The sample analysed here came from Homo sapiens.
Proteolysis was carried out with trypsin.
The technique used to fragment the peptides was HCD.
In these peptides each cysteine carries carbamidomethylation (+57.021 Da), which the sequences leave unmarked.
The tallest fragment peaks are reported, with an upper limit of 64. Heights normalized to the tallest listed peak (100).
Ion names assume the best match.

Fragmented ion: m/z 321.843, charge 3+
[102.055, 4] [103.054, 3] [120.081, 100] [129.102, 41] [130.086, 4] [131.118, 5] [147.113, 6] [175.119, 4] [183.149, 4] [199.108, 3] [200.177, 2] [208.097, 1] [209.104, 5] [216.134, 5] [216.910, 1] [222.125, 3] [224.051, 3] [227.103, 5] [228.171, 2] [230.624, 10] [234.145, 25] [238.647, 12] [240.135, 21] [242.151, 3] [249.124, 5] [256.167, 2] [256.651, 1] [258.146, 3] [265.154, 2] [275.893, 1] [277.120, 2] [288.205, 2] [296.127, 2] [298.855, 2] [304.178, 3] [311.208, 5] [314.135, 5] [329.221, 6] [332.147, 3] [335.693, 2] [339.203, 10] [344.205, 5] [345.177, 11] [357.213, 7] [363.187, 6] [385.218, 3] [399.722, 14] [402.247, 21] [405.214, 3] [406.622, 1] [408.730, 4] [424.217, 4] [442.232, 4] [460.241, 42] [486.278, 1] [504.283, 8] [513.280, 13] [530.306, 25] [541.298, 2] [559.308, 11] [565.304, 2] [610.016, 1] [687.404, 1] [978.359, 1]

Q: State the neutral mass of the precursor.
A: Multiplying (m/z − 1.00728) by 3 gives a neutral mass of 962.507 Da.

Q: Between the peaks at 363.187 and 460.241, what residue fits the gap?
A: The difference is 97.054, which corresponds to proline (P), residue mass 97.053.

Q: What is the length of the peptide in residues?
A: Its length is 8 residues.

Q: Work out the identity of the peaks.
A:
| m/z | ion |
|---|---|
| 147.113 | y1 +K |
| 234.145 | y2 +S |
| 363.187 | y3 +E |
| 460.241 | y4 +P |
| 230.624 | y4^2 |
| 559.308 | y5 +V |
| 687.404 | y6 +K |
| 344.205 | y6^2 |
| 408.730 | y7^2 +E |
| 277.120 | b2 +FE |
| 405.214 | b3 +K |
| 504.283 | b4 +V |
| 129.102 | y1-H2O |
| 130.086 | y1-NH3 |
| 216.134 | y2-H2O |
| 345.177 | y3-H2O |
| 442.232 | y4-H2O |
| 541.298 | y5-H2O |
| 335.693 | y6-NH3^2 |
| 399.722 | y7-H2O^2 |
| 249.124 | a2 |
| 199.108 | internal PE-CO |
| 200.177 | internal KV-CO |
| 227.103 | internal PE |
| 228.171 | internal KV |
| 240.135 | internal EK-H2O |
| 258.146 | internal EK |
| 296.127 | internal PES-H2O |
| 314.135 | internal PES |
| 339.203 | internal EKV-H2O |
| 357.213 | internal EKV |
| 102.055 | E immonium |
| 120.081 | F immonium |

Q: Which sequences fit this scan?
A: FEKVPESK - very high